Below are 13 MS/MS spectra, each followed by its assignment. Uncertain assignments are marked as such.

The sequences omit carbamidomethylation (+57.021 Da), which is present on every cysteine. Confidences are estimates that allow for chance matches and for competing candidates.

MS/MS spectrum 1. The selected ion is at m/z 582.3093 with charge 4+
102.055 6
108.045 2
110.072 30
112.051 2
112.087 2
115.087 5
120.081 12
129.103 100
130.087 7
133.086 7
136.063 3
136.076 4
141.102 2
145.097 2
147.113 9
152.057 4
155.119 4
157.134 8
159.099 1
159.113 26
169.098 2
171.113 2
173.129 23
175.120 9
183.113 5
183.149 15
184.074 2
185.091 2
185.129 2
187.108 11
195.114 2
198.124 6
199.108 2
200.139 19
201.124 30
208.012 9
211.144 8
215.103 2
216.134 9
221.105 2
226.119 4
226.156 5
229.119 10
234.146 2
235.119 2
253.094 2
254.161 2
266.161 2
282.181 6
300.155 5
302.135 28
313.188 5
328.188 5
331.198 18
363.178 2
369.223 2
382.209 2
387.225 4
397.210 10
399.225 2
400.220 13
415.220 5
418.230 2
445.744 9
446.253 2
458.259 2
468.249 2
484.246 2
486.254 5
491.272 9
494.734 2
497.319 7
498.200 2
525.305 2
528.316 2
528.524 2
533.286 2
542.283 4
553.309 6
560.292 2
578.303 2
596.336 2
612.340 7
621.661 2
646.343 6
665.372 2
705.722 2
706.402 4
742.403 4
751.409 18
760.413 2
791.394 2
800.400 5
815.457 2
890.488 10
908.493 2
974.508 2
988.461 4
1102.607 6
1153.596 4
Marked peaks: y(1)-H2O = 129.10, immonium H = 110.07, b(2) = 201.12, internal SVD = 302.14, a(2) = 173.13, y(3) = 331.20, y(14)-H3PO4^2+ = 751.41, y(4)-H3PO4 = 400.22, y(8)-H3PO4 = 890.49, b(4)-H2O = 397.21, y(8)-H3PO4^2+ = 445.74, internal KPQH = 491.27, y(1) = 147.11, y(2)-H2O = 216.13, y(1)-NH3 = 130.09, internal PIADSK = 612.34, y(12)-H3PO4^2+ = 646.34, b(3)-H2O = 282.18, y(3)-H2O = 313.19, b(2)-H2O = 183.11, internal VDI = 328.19, internal DIA = 300.16, b(4) = 415.22, y(14)^2+ = 800.40, a(4) = 387.23, y(8) = 988.46, y(5)-H3PO4 = 528.32, y(2) = 234.15, y(8)^2+ = 494.73, y(4) = 498.20, internal VDIA = 399.23, y(6)-H3PO4 = 665.37, y(14)-H2O^2+ = 791.39, internal PQH = 363.18, y(15)-H3PO4^2+ = 815.46
What it could be:
1. ISVDIAKPIADSKPQHKS[Phospho]PSK	98%
Monoisotopic mass: 2325.2094 Da
Matched intensity: 58%
Bonds covered: 8 of 20

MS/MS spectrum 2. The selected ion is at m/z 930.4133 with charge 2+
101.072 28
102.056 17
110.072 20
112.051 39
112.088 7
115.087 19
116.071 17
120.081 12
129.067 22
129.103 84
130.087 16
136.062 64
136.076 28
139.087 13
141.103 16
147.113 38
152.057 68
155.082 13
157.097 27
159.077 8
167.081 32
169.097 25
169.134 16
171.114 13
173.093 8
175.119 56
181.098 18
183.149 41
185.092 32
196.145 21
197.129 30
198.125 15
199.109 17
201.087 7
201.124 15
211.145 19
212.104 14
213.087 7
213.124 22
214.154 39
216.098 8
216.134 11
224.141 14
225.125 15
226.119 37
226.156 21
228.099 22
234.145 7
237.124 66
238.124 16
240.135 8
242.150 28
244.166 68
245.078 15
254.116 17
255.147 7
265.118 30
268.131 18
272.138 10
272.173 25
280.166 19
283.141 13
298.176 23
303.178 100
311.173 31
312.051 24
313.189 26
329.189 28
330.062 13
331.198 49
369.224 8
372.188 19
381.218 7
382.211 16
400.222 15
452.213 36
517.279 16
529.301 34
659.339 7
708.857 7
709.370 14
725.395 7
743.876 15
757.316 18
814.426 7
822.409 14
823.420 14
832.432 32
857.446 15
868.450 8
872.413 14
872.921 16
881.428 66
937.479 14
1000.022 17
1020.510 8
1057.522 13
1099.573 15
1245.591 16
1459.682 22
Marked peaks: y(1)-H2O = 129.10, y(2) = 244.17, p-H3PO4^2+ = 881.43, y(3) = 331.20, a(2) = 214.15, y(1) = 147.11, y(5) = 529.30, b(3)-H3PO4 = 311.17, a(1) = 101.07, b(2) = 242.15, y(3)-H2O = 313.19, internal PLS = 298.18, y(2)-H2O = 226.16, internal PLS-H2O = 280.17, y(1)-NH3 = 130.09, b(2)-NH3 = 225.13, b(2)-H2O = 224.14, y(9)-H3PO4 = 868.45
What it could be:
1. QIS[Phospho]PLSTSGNVS[Phospho]PTSPK	50%
2. QISPLS[Phospho]TSGNVS[Phospho]PTSPK	15%
3. QISPLST[Phospho]SGNVS[Phospho]PTSPK	10%
4. QISPLSTS[Phospho]GNVS[Phospho]PTSPK	5%
These differ only in where the modification sits.

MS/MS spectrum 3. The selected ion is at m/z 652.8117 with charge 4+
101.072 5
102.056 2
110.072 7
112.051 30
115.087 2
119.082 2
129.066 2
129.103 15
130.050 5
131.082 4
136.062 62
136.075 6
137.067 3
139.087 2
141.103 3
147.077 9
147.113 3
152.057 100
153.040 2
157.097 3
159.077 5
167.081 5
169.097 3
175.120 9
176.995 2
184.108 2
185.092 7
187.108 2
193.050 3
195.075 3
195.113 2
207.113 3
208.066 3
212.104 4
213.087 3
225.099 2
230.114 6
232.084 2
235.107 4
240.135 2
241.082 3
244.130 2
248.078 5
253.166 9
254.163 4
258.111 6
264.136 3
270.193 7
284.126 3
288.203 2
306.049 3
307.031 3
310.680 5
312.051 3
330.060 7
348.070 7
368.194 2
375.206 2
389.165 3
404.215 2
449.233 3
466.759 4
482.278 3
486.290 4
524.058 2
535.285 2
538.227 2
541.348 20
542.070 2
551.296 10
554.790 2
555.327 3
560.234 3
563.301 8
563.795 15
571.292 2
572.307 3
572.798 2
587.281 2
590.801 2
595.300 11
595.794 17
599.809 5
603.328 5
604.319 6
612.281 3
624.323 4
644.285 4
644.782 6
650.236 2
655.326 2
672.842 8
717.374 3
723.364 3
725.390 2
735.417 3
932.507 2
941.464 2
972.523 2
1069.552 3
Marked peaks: b(5)-H3PO4 = 551.30, b(3)-H2O^2+ = 175.12, y(1) = 147.08, b(2)-NH3 = 253.17, y(12)^2+ = 672.84, b(2) = 270.19, y(2)-H2O = 258.11, y(1)-NH3 = 130.05, immonium Q = 101.07, y(11)^2+ = 624.32, b(4) = 482.28, y(13)^2+ = 723.36, immonium E = 102.06, b(7)-H3PO4^2+ = 368.19, y(3) = 404.22, y(1)-H2O = 129.07, y(8) = 972.52
What it could be:
1. IRPDS[Phospho]PSTTQTPSSTRPVSEKEQ	70%
2. IRPDSPS[Phospho]TTQTPSSTRPVSEKEQ	10%
These differ only in where the modification sits.

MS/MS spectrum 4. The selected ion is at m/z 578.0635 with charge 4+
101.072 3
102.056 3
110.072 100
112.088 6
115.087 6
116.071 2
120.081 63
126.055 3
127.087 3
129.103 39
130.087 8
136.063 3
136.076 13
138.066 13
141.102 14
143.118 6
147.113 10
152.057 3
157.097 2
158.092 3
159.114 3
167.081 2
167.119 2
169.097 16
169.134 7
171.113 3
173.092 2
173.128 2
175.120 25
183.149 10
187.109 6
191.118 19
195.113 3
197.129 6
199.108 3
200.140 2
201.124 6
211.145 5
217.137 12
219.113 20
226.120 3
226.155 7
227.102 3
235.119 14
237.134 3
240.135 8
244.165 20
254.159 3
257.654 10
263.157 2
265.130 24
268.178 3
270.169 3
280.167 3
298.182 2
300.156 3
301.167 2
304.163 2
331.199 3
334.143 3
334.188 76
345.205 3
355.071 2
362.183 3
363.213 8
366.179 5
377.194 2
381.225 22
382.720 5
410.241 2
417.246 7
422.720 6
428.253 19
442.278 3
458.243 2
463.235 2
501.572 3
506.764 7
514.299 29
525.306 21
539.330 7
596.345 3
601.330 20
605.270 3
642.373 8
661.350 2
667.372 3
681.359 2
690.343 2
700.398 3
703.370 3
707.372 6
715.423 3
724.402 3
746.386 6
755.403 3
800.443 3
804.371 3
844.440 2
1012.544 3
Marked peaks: y(7)^2+ = 334.19, y(1)-H2O = 129.10, y(5) = 525.31, y(4) = 428.25, y(1) = 147.11, y(1)-NH3 = 130.09, immonium R-NH3 = 112.09, y(8)^2+ = 382.72, y(7) = 667.37, y(6) = 596.35, y(3) = 331.20, b(7)-H2O = 724.40, b(2)-NH3 = 268.18, y(4)-H2O = 410.24, y(3)-H2O^2+ = 157.10, y(5)^2+ = 263.16
What it could be:
1. KRPSTATLNKPVT[Phospho]APAAPPPSK	45%
2. KRPS[Phospho]TATLNKPVTAPAAPPPSK	15%
3. KRPSTAT[Phospho]LNKPVTAPAAPPPSK	15%
4. KRPST[Phospho]ATLNKPVTAPAAPPPSK	15%
These differ only in where the modification sits.

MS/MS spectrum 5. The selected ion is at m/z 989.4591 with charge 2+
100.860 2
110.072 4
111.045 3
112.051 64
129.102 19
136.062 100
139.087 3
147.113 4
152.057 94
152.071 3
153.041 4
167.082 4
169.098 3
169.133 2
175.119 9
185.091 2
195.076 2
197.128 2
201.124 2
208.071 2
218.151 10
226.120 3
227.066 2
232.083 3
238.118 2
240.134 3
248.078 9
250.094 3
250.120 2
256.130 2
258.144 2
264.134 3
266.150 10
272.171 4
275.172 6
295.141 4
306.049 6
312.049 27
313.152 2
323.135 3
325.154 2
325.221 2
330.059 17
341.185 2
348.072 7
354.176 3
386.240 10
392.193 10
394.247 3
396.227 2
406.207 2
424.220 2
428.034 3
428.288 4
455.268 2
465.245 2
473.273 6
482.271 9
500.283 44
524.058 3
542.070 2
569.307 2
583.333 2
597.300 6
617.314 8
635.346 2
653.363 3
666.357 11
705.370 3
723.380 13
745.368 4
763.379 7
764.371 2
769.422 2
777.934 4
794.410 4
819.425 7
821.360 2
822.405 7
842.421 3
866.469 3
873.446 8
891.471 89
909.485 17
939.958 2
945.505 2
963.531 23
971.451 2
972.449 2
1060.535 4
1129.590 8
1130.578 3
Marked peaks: y(10) = 963.53, y(1)-H2O = 129.10, y(2) = 218.15, y(4) = 386.24, y(10)^2+ = 482.27, y(12)-H3PO4 = 1129.59, y(5) = 473.27, y(1) = 147.11, y(16)-H3PO4^2+ = 777.93, b(7)-H3PO4 = 653.36, y(9) = 866.47, b(5)-H3PO4 = 424.22, y(2)-NH3 = 201.12, y(10)-H2O = 945.51, y(5)-H2O = 455.27, b(4)-H3PO4 = 325.15, y(8) = 769.42
What it could be:
1. S[Phospho]ASPVKTPS[Phospho]PPPAQSPAAK	65%
2. S[Phospho]ASPVKT[Phospho]PSPPPAQSPAAK	15%
These differ only in where the modification sits.

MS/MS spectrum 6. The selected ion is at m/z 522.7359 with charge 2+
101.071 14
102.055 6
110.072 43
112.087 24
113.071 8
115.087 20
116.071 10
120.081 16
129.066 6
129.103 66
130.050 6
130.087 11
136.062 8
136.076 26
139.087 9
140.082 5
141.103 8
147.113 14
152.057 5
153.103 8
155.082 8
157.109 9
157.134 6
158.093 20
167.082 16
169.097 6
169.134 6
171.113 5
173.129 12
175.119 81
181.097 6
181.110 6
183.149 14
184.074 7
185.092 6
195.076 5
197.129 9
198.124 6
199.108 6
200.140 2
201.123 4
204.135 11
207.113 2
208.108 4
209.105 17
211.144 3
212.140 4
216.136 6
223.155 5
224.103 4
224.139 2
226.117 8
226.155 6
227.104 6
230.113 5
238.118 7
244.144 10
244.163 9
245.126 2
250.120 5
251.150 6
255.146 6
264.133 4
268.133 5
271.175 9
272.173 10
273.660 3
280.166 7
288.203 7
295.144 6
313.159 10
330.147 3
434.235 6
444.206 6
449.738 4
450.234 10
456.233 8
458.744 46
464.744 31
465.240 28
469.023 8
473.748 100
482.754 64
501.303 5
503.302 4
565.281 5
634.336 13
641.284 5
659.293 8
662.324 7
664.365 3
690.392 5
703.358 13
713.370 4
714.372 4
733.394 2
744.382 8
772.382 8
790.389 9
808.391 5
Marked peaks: p-H3PO4^2+ = 473.75, y(1) = 175.12, immonium R-NH3 = 112.09, y(1)-NH3 = 158.09, immonium Q = 101.07, y(6)-H3PO4 = 703.36, y(5) = 634.34, b(3)-H3PO4 = 313.16, b(2) = 244.14, y(7)-H3PO4 = 790.39, y(1)-H2O = 157.11, y(2)-NH3 = 271.18, b(6)-H3PO4 = 659.29, b(7)-H3PO4 = 772.38, y(2) = 288.20, b(4)-H3PO4 = 444.21, y(4) = 503.30, b(6)-H3PO4^2+ = 330.15
What it could be:
1. RSS[Phospho]MSQLR	95%
Monoisotopic mass: 1043.4583 Da
Matched intensity: 30%
Bonds covered: 5 of 7

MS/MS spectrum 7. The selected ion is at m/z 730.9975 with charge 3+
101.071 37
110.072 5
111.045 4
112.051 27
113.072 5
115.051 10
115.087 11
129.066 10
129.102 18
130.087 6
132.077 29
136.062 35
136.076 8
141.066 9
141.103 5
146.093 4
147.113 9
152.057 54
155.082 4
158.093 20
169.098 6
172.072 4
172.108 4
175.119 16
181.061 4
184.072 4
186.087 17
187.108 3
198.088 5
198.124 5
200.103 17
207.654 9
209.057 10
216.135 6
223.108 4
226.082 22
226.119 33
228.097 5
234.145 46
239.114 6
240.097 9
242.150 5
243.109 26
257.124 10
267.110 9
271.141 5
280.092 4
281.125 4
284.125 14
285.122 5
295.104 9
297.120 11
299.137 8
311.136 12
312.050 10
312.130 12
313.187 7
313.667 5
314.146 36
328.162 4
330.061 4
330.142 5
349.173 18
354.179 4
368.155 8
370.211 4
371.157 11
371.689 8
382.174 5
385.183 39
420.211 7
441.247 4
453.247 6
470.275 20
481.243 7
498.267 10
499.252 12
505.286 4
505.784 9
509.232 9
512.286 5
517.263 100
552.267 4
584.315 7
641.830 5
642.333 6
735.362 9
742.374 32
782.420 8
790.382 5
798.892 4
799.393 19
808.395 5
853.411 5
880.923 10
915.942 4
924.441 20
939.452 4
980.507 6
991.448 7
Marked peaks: y(5) = 517.26, y(2) = 234.15, b(4) = 385.18, immonium Q = 101.07, b(3) = 314.15, y(7) = 742.37, internal AGN = 243.11, a(2) = 158.09, a(5) = 470.28, y(3) = 349.17, y(1)-H2O = 129.10, b(2) = 186.09, internal AAG = 200.10, internal PAD = 284.13, y(5)-H2O = 499.25, b(3)-NH3 = 297.12, internal PADS = 371.16, b(5) = 498.27, y(1) = 147.11, internal PQPAD = 509.23, b(4)-NH3 = 368.16, y(7)^2+ = 371.69, internal QAI = 313.19, y(4) = 420.21, b(5)-NH3 = 481.24, y(2)-H2O = 216.14, y(1)-NH3 = 130.09, internal AGNS = 330.14, b(8)-NH3 = 808.40, internal AQA = 271.14, y(8)-NH3 = 853.41, internal IQQ = 370.21, internal QAIQ = 441.25, internal QPQ = 354.18, internal QQA = 328.16, y(9)-H3PO4 = 939.45
What it could be:
1. NAQAIQQAAGNSS[Phospho]QPQPADSK	55%
2. NAQAIQQAAGNS[Phospho]SQPQPADSK	40%
These differ only in where the modification sits.

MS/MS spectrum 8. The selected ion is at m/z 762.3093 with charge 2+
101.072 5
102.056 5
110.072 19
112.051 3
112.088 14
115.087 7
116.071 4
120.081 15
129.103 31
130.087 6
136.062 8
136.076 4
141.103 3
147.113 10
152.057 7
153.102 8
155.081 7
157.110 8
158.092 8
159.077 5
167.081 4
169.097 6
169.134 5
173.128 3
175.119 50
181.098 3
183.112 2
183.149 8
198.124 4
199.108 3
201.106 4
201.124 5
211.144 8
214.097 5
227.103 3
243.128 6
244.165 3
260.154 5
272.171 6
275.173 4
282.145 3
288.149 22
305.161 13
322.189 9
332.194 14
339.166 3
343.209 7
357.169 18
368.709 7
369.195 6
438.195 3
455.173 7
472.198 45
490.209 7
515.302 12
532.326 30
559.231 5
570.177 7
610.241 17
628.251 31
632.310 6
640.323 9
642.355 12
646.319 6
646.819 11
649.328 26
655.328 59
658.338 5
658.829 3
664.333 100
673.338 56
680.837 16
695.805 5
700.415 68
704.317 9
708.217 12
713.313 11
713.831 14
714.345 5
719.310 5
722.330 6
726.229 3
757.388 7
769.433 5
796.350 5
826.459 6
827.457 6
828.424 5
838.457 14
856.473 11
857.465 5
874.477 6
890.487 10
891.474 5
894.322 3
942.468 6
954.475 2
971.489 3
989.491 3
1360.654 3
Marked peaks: y(6) = 700.42, y(1) = 175.12, b(4)-H3PO4 = 472.20, y(4) = 532.33, b(2) = 288.15, b(3)-H3PO4 = 357.17, immonium F = 120.08, immonium R-NH3 = 112.09, y(2)-NH3 = 305.16, y(4)-NH3 = 515.30, y(8)-H3PO4 = 856.47, p-H3PO4^2+ = 713.31, y(2) = 322.19, y(1)-H2O = 157.11, y(1)-NH3 = 158.09, b(4) = 570.18, y(7)-H3PO4 = 769.43, a(2) = 260.15, b(5)-H3PO4 = 559.23, b(6)-H3PO4 = 726.23, b(8)-H3PO4 = 894.32, y(9)-H3PO4 = 971.49
What it could be:
1. RMS[Phospho]DSS[Phospho]PAPLFR	99%
Monoisotopic mass: 1522.6041 Da
Matched intensity: 32%
Bonds covered: 6 of 11

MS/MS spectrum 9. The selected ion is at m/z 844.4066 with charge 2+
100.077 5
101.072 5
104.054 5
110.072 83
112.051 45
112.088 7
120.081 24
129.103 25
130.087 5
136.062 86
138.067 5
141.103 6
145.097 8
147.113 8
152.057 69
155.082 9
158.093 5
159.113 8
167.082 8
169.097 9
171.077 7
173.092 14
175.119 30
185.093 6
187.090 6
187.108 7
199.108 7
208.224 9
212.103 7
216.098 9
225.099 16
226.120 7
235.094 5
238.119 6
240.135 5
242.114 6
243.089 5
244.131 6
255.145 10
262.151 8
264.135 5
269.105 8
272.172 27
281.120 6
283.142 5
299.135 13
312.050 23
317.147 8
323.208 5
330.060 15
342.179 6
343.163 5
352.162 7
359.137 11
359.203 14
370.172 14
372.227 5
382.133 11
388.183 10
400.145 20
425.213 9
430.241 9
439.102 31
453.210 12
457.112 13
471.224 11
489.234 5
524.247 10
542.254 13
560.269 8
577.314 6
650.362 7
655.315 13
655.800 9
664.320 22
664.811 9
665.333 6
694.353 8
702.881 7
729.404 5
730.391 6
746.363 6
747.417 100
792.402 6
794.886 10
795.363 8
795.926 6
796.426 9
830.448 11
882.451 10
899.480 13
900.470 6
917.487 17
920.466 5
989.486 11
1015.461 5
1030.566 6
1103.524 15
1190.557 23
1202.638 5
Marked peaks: y(6) = 747.42, y(1) = 175.12, y(8)-H3PO4 = 917.49, b(5)-H2O = 370.17, b(2) = 173.09, b(4)-H2O = 299.14, b(7)-H2O = 542.25, y(7)-H3PO4 = 830.45, b(6)-H2O = 471.22, b(5) = 388.18, y(3) = 425.21, internal SGA = 216.10, b(2)-H2O = 155.08, y(2) = 262.15, a(2) = 145.10, b(4) = 317.15, b(7) = 560.27, internal ATA-H2O = 226.12, y(5) = 650.36, immonium R-NH3 = 112.09, y(9)-H3PO4 = 1030.57, internal ATA = 244.13, b(3)-H2O = 242.11, y(6)-NH3 = 730.39, y(8) = 1015.46, y(6)-H2O = 729.40, b(6) = 489.23, y(1)-NH3 = 158.09, internal PPK = 323.21
What it could be:
1. ATSGATAIST[Phospho]PPKYSR	90%
2. ATSGATAIS[Phospho]TPPKYSR	5%
These differ only in where the modification sits.
Monoisotopic mass: 1686.7978 Da
Matched intensity: 28%
Bonds covered: 11 of 15

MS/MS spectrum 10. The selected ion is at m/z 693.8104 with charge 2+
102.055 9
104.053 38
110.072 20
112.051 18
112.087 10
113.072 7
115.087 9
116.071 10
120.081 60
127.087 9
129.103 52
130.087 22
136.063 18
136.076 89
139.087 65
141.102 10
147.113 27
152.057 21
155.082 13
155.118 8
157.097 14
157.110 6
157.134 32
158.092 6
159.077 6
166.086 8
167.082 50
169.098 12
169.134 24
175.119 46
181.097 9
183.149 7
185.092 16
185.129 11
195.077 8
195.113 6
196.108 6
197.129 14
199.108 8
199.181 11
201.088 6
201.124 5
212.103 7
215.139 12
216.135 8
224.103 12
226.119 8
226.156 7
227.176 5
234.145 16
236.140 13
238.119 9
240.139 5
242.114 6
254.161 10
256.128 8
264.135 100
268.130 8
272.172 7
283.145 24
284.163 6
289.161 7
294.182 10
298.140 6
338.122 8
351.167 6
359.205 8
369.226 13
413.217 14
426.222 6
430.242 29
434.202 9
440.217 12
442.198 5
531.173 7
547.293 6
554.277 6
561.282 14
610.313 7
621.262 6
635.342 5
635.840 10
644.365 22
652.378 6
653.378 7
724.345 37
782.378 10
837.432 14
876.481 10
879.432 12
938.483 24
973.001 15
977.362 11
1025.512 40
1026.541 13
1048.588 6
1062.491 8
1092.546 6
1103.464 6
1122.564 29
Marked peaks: b(3)-H3PO4 = 264.14, immonium Y = 136.08, b(2)-H3PO4 = 167.08, y(1) = 175.12, y(9) = 1025.51, immonium M = 104.05, y(6) = 724.35, y(4) = 430.24, y(10) = 1122.56, y(8) = 938.48, y(5) = 561.28, y(4)-NH3 = 413.22, y(7) = 837.43, immonium R-NH3 = 112.09, internal PAS-H2O = 238.12, internal PAS = 256.13, y(11)^2+ = 610.31, b(4)-H3PO4 = 351.17, y(1)-NH3 = 158.09, y(1)-H2O = 157.11
What it could be:
1. S[Phospho]PPSTIYMPASR	99%
Monoisotopic mass: 1385.6051 Da
Matched intensity: 37%
Bonds covered: 9 of 11

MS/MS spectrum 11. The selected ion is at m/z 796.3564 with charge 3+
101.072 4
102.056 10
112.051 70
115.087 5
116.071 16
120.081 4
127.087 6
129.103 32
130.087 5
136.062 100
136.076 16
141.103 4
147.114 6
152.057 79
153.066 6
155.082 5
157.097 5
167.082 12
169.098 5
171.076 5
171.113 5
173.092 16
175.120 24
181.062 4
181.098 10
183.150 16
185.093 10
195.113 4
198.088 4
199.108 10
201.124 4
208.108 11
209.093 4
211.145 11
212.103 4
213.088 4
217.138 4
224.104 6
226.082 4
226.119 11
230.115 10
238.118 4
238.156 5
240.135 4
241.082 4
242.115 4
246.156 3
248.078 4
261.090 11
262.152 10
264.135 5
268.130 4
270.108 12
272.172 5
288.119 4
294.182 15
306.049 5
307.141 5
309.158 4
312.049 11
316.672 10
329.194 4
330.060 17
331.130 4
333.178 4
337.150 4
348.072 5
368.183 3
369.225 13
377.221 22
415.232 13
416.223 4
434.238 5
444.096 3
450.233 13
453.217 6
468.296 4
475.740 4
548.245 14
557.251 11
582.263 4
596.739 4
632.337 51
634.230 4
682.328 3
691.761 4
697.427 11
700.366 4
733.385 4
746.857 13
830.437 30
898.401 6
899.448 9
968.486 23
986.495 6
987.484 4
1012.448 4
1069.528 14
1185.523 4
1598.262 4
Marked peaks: y(6) = 632.34, y(8) = 830.44, y(1) = 175.12, y(9)-H3PO4^2+ = 450.23, b(2) = 226.12, b(2)-H2O = 208.11, y(6)^2+ = 316.67, immonium E = 102.06, b(4)-NH3 = 453.22, y(10)-H3PO4 = 986.50, b(8)-H2O = 898.40, y(4) = 434.24, y(7) = 733.39, y(11) = 1185.52, y(3)-H2O = 329.19, b(5)-NH3 = 582.26, b(9)-H2O = 1012.45, b(2)-NH3 = 209.09, a(1) = 101.07, y(4)-H2O = 416.22, y(2) = 246.16, b(6)-H2O = 682.33
What it could be:
1. QPLMETTDNTATSS[Phospho]PTPTSTAR	85%
Monoisotopic mass: 2386.0360 Da
Matched intensity: 21%
Bonds covered: 8 of 21

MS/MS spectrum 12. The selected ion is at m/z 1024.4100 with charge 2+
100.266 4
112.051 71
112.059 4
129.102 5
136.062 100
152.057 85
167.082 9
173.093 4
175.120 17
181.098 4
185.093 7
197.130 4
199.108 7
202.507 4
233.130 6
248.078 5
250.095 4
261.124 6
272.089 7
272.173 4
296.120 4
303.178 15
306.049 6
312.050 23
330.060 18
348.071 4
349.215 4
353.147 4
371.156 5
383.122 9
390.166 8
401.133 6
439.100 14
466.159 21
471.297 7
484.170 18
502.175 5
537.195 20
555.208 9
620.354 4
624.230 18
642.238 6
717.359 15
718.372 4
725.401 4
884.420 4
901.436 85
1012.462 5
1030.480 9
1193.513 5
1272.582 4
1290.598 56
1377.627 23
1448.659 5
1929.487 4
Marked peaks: y(8) = 901.44, y(11) = 1290.60, y(12) = 1377.63, y(1) = 175.12, y(2) = 303.18, y(6) = 717.36, y(9) = 1030.48, internal PYE = 390.17, b(3)-H3PO4 = 272.09, b(4)-H3PO4 = 401.13, y(9)-H2O = 1012.46, b(5)-H3PO4 = 502.18, y(13) = 1448.66, y(11)-H2O = 1272.58, y(8)-NH3 = 884.42
What it could be:
1. S[Phospho]SDETASPYEPSPTSEQR	50%
2. SSDET[Phospho]ASPYEPSPTSEQR	25%
3. SS[Phospho]DETASPYEPSPTSEQR	20%
These differ only in where the modification sits.

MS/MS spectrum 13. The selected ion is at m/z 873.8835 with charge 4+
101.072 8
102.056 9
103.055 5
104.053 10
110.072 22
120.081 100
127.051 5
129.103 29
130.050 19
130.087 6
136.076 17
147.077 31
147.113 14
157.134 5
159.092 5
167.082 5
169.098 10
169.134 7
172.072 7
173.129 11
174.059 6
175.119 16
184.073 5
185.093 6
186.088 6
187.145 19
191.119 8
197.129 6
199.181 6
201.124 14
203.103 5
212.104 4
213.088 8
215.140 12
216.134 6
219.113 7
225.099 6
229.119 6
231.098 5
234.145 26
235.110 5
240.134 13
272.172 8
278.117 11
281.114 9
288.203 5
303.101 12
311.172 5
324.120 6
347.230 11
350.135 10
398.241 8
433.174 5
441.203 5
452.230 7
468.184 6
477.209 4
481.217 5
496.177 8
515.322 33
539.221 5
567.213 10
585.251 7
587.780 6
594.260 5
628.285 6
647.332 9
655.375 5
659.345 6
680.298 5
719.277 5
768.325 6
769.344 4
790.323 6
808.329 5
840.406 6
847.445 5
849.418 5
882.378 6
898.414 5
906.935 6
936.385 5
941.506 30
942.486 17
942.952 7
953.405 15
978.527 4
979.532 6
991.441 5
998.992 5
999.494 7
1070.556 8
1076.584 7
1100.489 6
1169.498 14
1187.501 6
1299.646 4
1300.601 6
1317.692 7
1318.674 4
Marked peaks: immonium F = 120.08, y(5) = 515.32, y(1)-H2O = 129.10, y(2) = 234.15, immonium H = 110.07, b(10) = 953.41, b(12)-H2O = 1169.50, y(1) = 147.11, y(4)-NH3^2+ = 201.12, y(3) = 347.23, b(12)-H2O^2+ = 585.25, b(2) = 172.07, b(12) = 1187.50, b(13) = 1300.60, y(2)-H2O = 216.13, b(8) = 768.33, y(12)-H3PO4^2+ = 587.78, y(1)-NH3 = 130.09, b(9) = 882.38, b(11) = 1100.49, y(21)-H3PO4^2+ = 991.44, y(7)-H3PO4 = 655.38, b(10)-NH3 = 936.39, b(9)-NH3^2+ = 433.17, y(19)-H3PO4^2+ = 898.41, b(12)^2+ = 594.26, b(10)^2+ = 477.21, y(23)^3+ = 769.34
What it could be:
1. GNDSVSHANAFSLLADAGDHPGSPPSAS[Phospho]AS[Phospho]PALSK	35%
2. GNDSVSHANAFSLLADAGDHPGSPPS[Phospho]ASAS[Phospho]PALSK	30%
3. GNDSVSHANAFSLLADAGDHPGS[Phospho]PPSASAS[Phospho]PALSK	15%
These differ only in where the modification sits.

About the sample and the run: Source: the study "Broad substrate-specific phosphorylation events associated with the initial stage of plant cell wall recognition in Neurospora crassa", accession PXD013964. Species of origin: Neurospora crassa. The study asks how Neurospora crassa changes protein phosphorylation in the first minutes after sensing plant cell wall-related sugars. Sucrose-grown wild-type mycelium was starved briefly, then shifted for 2 min to D-galacturonic acid plus L-rhamnose, D-glucose, D-xylose, cellobiose or glucomannodextrins, or kept for 1 h without carbon, with 4 biological replicates. Global proteome and IMAC-enriched phosphoproteome were measured label-free. Protein cleavage by trypsin. Spectra from Q Exactive.